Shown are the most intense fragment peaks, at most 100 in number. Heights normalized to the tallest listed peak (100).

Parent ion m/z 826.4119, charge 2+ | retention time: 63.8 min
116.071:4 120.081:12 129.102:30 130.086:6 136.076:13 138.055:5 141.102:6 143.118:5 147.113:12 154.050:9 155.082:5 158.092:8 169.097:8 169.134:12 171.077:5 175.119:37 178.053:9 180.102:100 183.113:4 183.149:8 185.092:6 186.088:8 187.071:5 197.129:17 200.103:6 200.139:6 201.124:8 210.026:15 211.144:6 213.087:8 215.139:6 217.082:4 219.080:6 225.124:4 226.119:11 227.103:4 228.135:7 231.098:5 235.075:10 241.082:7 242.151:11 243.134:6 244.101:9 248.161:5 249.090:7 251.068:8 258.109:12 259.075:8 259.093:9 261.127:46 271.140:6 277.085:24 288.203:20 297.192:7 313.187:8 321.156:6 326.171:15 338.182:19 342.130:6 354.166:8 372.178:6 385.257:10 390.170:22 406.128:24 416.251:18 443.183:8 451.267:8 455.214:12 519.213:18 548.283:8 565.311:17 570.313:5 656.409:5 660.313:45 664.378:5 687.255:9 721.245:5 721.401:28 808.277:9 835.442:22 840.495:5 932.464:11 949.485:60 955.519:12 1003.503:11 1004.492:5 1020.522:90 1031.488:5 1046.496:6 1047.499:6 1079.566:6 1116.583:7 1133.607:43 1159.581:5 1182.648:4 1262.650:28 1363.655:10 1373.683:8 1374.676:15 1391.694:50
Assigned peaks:
| m/z | ion |
|---|---|
| 175.119 | y(1) +R |
| 338.182 | y(2) +Y |
| 451.267 | y(3) +I |
| 565.311 | y(4) +N |
| 664.378 | y(5) +V |
| 721.401 | y(6) +G |
| 835.442 | y(7) +N |
| 949.485 | y(8) +N |
| 1020.522 | y(9) +A |
| 1133.607 | y(10) +L |
| 1262.650 | y(11) +E |
| 1391.694 | y(12) +E |
| 261.127 | b(2) +IM(ox) |
| 390.170 | b(3) +E |
| 519.213 | b(4) +E |
| 158.092 | y(1)-NH3 |
| 321.156 | y(2)-NH3 |
| 548.283 | y(4)-NH3 |
| 932.464 | y(8)-NH3 |
| 1003.503 | y(9)-NH3 |
| 1116.583 | y(10)-NH3 |
| 1373.683 | y(12)-H2O |
| 1374.676 | y(12)-NH3 |
| 197.129 | b(2)-CH4SO |
| 326.171 | b(3)-CH4SO |
| 455.214 | b(4)-CH4SO |
| 186.088 | internal AN |
| 200.139 | internal NI-CO |
| 215.139 | internal EL-CO |
| 225.124 | internal EL-H2O |
| 228.135 | internal NI |
| 231.098 | internal EE-CO |
| 241.082 | internal EE-H2O |
| 243.134 | internal EL |
| 249.090 | internal M(ox)E-CO |
| 259.075 | internal M(ox)E-H2O |
| 259.093 | internal EE |
| 271.140 | internal NGV |
| 277.085 | internal M(ox)E |
| 354.166 | internal EEL-H2O |
| 372.178 | internal EEL |
| 406.128 | internal M(ox)EE |
| 136.076 | Y immonium |
Proposed peptides:
1. IM(ox)EELANNGVNIYR - 0.99
Precursor mass error: +3.4 ppm
Backbone bonds with an ion: 12 of 13
Residues whose order the peaks leave open: I1-M2

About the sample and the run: Cleavage enzyme: trypsin. Spectra were recorded on Q Exactive using HCD fragmentation.